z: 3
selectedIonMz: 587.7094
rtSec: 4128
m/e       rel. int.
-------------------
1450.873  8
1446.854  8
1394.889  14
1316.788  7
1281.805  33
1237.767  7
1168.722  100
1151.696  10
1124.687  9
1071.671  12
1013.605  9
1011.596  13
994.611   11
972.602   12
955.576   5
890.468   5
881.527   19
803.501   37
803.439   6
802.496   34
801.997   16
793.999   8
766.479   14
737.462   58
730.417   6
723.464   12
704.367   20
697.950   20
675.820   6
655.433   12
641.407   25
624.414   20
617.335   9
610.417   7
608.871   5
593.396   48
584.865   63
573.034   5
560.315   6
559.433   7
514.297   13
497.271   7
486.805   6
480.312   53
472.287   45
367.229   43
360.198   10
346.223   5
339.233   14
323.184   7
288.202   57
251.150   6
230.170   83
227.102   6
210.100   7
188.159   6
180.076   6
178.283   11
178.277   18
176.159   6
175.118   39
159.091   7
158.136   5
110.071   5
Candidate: (+229.16)-HLLPVTK(+229.16)PEIR
Reliability: 0.99
Next best: n/a
Modified residues: a TMT 6/10/11-plex tag on the N-terminus and a TMT 6/10/11-plex tag on K7
Precursor mass error: -0.8 ppm
Bonds covered: 8 of 10
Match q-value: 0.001
Order taken from the database: T6-K7, P8-E9
Labelled peaks: 110.07: Imm-H | 175.12: y1 | 227.10: internal PE | 230.17: intact tag | 288.20: y2 | 339.23: a1 | 367.23: b1 | 480.31: b2 | 486.81: y6 2+ | 497.27: y4-NH3 | 514.30: y4 | 584.87: y8 2+ | 593.40: b3 | 624.41: b7 2+ | 641.41: y9 2+ | 655.43: internal PVTK(+229.16) | 697.95: y10 2+ | 737.46: b9 2+ | 794.00: b10 2+ | 881.53: internal PVTK(+229.16)PE | 955.58: y6-NH3 | 972.60: y6 | 1071.67: y7 | 1151.70: y8-NH3 | 1168.72: y8 | 1281.81: y9 | 1394.89: y10

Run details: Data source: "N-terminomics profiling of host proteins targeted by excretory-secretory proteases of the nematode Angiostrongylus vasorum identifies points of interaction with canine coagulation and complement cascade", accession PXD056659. The study's record names Canis lupus familiaris and Angiostrongylus vasorum. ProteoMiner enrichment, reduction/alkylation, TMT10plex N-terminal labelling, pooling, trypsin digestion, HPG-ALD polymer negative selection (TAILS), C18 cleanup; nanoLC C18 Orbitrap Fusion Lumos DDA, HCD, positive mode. Sample details: material: plasma (citrate); health: healthy; tmt channels: Angiostrongylus vasorum ESP-treated and PBS control, 5 dogs each; extract: post-polymer N-terminal peptides (TAILS). The peptides result from digestion with trypsin. Acquisition details: instrument Orbitrap Fusion Lumos, fragmentation HCD.